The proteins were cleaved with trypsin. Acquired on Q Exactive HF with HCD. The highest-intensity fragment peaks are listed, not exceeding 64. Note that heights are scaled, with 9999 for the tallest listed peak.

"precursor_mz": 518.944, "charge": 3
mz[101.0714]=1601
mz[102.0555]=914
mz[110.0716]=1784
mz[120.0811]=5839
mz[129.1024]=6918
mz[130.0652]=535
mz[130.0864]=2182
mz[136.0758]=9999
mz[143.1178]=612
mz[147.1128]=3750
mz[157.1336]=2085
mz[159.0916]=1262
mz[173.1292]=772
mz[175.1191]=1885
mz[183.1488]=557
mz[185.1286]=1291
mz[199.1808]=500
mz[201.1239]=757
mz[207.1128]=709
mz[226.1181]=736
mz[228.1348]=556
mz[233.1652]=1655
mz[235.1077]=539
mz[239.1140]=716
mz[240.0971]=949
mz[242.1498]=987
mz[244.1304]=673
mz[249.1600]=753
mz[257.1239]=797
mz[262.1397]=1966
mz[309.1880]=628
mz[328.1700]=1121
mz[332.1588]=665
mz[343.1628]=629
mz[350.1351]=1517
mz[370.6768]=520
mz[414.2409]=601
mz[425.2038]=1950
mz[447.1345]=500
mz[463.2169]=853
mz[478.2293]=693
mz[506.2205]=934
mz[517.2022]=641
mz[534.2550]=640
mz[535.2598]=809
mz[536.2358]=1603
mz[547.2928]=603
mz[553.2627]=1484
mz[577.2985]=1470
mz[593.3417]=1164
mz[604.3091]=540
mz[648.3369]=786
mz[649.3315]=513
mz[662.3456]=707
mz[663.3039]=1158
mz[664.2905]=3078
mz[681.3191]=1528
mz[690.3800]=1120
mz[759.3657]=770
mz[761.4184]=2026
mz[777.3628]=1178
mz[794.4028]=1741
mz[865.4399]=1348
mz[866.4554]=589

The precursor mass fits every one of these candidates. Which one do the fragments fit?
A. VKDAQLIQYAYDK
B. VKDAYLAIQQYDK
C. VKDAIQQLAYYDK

Final answer: B, VKDAYLAIQQYDK.

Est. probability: 99%
Explained peaks: {"101.07": "Q immonium", "129.10": "y1-18", "130.09": "y1-17", "136.08": "Y immonium", "147.11": "y1", "157.13": "internal-LA-28", "185.13": "internal-LA", "207.11": "internal-AY-28", "235.11": "internal-AY", "242.15": "internal-IQ", "244.13": "y2-18", "257.12": "internal-QQ", "262.14": "y2", "332.16": "y5-18(2+)", "350.14": "internal-DAY", "425.20": "y3", "463.22": "internal-DAYL", "478.23": "internal-KDAY", "536.24": "y4-17", "553.26": "y4", "577.30": "b5", "663.30": "y5-18", "664.29": "y5-17", "681.32": "y5", "690.38": "b6", "761.42": "b7", "794.40": "y6", "865.44": "y7"}